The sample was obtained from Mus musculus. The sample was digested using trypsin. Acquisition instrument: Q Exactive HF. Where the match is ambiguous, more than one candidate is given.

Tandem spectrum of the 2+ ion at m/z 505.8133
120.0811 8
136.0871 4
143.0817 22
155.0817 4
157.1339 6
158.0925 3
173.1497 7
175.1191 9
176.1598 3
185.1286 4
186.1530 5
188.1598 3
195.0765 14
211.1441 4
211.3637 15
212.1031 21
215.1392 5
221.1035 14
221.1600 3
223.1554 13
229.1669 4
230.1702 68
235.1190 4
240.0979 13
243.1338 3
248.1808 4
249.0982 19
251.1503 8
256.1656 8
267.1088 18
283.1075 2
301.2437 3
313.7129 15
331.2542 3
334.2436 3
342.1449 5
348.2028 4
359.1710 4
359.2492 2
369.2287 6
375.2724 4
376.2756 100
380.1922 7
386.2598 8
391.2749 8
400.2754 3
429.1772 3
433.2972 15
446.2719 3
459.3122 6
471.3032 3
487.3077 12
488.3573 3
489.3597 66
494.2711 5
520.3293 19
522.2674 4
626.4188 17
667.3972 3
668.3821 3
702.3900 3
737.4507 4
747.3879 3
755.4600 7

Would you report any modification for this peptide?
Yes. On the peptide: a TMT 6/10/11-plex tag on K7.

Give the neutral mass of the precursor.
1009.612 Da, which is the difference m/z − 1.00728 multiplied by 2.

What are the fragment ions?
y1 +K(+229.16) 376.2756 | y2 +I 489.3597 | y3 +H 626.4188 | y4 +E 755.4600 | b2 +AA 143.0817 | b3 +I 256.1656 | b5 +EH 522.2674 | y1-NH3 359.2492 | y4-H2O 737.4507 | y4-H2O++ 369.2287 | a5 494.2711 | IEH internal 380.1922 | cleaved tag 230.1702

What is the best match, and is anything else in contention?
* AAIEHIK(+229.16) 98%

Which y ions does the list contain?
y1, y2, y3 and y4.

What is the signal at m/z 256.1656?
That's b3 at m/z 256.1656, in other words the first 3 residues (AAI), charge 1+.

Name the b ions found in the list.
b2, b3 and b5.